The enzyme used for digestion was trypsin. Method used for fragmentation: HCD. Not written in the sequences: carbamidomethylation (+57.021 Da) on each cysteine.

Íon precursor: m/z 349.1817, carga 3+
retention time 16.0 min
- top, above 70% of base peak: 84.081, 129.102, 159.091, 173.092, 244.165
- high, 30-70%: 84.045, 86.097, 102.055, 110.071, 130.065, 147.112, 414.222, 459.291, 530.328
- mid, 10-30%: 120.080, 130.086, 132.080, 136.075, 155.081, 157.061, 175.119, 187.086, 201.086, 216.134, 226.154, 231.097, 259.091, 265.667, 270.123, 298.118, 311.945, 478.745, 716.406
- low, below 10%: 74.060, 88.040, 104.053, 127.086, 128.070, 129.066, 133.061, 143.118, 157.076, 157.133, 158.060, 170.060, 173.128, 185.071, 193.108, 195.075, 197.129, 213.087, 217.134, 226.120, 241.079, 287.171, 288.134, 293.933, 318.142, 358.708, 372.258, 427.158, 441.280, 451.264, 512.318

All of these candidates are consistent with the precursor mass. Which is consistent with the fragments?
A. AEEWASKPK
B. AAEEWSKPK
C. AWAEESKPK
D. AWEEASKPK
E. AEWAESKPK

Result: A, AEEWASKPK.

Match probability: 0.99
Fragment ions: 147.112: y1; 74.060: y1(2+); 244.165: y2; 372.258: y3; 459.291: y4; 530.328: y5; 265.667: y5(2+); 716.406: y6; 358.708: y6(2+); 201.086: b2; 129.102: y1-H2O; 130.086: y1-NH3; 226.154: y2-H2O; 441.280: y4-H2O; 512.318: y5-H2O; 414.222: y7-H2O(2+); 478.745: y8-H2O(2+); 173.092: a2; 287.171: int ASK; 84.045: imm E-H2O; 84.081: imm K-NH3; 102.055: imm E; 159.091: imm W